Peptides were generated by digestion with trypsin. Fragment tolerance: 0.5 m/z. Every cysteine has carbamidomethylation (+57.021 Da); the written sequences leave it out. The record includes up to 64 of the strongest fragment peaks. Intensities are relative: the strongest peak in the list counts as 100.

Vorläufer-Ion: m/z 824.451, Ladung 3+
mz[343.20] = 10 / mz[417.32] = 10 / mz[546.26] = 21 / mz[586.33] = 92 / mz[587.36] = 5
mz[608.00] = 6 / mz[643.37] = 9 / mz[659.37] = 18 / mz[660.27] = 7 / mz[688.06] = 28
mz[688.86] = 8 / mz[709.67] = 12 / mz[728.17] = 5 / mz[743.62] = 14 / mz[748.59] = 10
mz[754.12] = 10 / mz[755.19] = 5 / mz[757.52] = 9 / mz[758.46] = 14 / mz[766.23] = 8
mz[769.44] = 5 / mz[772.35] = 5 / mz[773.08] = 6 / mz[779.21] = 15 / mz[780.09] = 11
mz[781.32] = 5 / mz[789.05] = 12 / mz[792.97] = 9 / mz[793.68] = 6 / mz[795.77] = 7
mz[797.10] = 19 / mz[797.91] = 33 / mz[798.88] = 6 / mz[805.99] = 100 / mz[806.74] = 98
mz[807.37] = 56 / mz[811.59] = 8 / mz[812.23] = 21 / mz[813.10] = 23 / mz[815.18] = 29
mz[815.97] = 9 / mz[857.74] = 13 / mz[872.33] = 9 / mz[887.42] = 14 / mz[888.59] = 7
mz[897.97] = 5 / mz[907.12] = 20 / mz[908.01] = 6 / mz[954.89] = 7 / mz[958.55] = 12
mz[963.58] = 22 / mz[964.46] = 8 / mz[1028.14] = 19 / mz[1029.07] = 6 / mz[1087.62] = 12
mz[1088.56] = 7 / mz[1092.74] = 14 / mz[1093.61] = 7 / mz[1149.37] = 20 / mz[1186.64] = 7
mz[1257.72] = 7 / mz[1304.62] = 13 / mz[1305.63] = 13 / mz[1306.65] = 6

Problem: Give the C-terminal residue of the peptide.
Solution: Arginine, i.e. R.

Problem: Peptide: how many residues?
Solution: Peptide length = 22 residues.

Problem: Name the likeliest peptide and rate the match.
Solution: LTVGKPYLENVAVEAEVIEELR (99%)

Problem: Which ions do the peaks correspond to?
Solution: 343.20: a4, 417.32: y3, 546.26: y4, 608.00: b11++, 643.37: b12++, 659.37: y5, 660.27: y5 13C, 748.59: b14-H2O++, 757.52: b14++, 758.46: y6, 792.97: b15++, 857.74: b16++, 887.42: y7, 888.59: y7 13C, 897.97: b17-H2O++, 907.12: b17++, 958.55: y8, 963.58: b18++, 1028.14: b19++, 1087.62: y9 or a10, 1092.74: b20++, 1149.37: b21++, 1186.64: y10, 1257.72: y11